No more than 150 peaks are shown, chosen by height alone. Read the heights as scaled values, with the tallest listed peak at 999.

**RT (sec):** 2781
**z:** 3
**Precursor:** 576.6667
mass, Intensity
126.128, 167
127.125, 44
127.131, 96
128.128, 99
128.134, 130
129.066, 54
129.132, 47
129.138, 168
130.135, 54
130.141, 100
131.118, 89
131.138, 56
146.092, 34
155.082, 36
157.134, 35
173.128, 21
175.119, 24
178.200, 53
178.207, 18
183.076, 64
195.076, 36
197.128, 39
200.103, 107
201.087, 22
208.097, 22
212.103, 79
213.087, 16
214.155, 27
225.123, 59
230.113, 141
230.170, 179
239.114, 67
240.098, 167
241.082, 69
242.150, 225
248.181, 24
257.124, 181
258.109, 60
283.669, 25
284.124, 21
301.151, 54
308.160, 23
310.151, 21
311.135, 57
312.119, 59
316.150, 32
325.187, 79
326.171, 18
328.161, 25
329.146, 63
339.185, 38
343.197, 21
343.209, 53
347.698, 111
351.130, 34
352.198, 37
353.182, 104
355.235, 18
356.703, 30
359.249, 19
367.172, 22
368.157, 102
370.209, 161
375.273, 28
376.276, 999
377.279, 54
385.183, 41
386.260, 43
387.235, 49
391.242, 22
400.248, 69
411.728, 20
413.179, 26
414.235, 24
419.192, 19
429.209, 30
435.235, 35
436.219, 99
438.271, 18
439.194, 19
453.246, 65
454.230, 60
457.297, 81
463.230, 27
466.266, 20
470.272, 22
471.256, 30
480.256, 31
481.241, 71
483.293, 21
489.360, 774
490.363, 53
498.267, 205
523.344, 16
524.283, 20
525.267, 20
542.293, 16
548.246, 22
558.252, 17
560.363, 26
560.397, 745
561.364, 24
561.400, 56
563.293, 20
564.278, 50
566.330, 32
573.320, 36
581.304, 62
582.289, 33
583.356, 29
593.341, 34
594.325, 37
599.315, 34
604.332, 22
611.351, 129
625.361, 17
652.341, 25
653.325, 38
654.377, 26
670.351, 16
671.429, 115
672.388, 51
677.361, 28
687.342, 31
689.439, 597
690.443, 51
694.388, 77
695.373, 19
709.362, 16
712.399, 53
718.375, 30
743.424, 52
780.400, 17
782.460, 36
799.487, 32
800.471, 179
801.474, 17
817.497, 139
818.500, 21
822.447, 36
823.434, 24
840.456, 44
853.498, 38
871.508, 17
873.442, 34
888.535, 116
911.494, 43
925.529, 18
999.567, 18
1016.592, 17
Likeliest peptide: LQQQLTQAQEALK[TMT6plex] 99%
PTMs: a TMT 6/10/11-plex tag on K13
Chemical formula: C72[13C]4H131N20[15N]O24
Precursor error: +0.1 ppm
Matched intensity: 74%
Cleavages seen: 11 of 12
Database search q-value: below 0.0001
Taxon: Mus musculus
Stretches of unproven order: L1-Q2
Peak annotations:
| m/z | ion |
|---|---|
| 376.276 | y1 |
| 489.360 | y2 |
| 560.397 | y3 |
| 689.439 | y4 |
| 242.150 | b2 |
| 498.267 | b4 |
| 257.124 | QQ internal |
| 230.170 | tag ion |
| 800.471 | y5-NH3 |
| 129.138 | reporter |
| 126.128 | reporter |
| 240.098 | QE-H2O internal |
| 370.209 | b3 |
| 230.113 | TQ internal |
| 817.497 | y5 |
| 128.134 | reporter |
| 611.351 | b5 |
| 888.535 | y6 |
| 671.429 | y4-H2O |
| 200.103 | QA internal |
| 353.182 | b3-NH3 |
| 130.141 | reporter |
| 128.128 | reporter |
| 127.131 | reporter |
| 212.103 | TQ-H2O internal |
| 325.187 | QLT-H2O internal |
| 694.388 | b6-H2O |
| 481.241 | b4-NH3 |
| 400.248 | y5-H2O^2+ |
| 183.076 | EA-H2O internal |
| 329.146 | AQE internal |
| 258.109 | QE internal |
| 225.123 | b2-NH3 |
| 311.135 | AQE-H2O internal |
| 561.400 | y3 M+1 |
| 131.138 | reporter |
| 130.135 | reporter |
| 301.151 | TQA internal |
| 377.279 | y1 M+1 |
| 712.399 | b6 |
| 490.363 | y2 M+1 |
| 690.443 | y4 M+1 |
| 129.132 | reporter |
| 127.125 | reporter |
| 840.456 | b7 |
| 911.494 | b8 |
| 385.183 | QQQ internal |
| 352.198 | b3-H2O |
| 594.325 | b5-NH3 |
| 822.447 | b7-H2O |
| 593.341 | b5-H2O |
| 799.487 | y5-H2O |
| 480.256 | b4-H2O |
| 429.209 | TQAQ internal |
| 471.256 | QQLT internal |
| 583.356 | a5 |
| 214.155 | a2 |
| 328.161 | QAQ internal |
| 414.235 | LTQA internal |
| 823.434 | b7-NH3 |
| 470.272 | a4 |
| 201.087 | EA internal |
| 818.500 | y5 M+1 |
| 343.197 | QLT internal |
| 359.249 | y1-NH3 |
| 695.373 | b6-NH3 |
| 999.567 | y7-NH3 |
| 801.474 | y5-NH3 M+1 |
| 871.508 | y6-NH3 |
| 1016.592 | y7 |

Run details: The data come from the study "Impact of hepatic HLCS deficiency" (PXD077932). Sampled organism(s): Mus musculus. Recorded for this sample: run type: fraction series; material: liver; genotype: Hlcs floxed; time: 24 h fasted; tmt mix: eGFP-injected control and iCre-injected Hlcs liver knockout; fraction: 16. Protease for the digest: trypsin. Data were collected with HCD fragmentation on Orbitrap Fusion Lumos.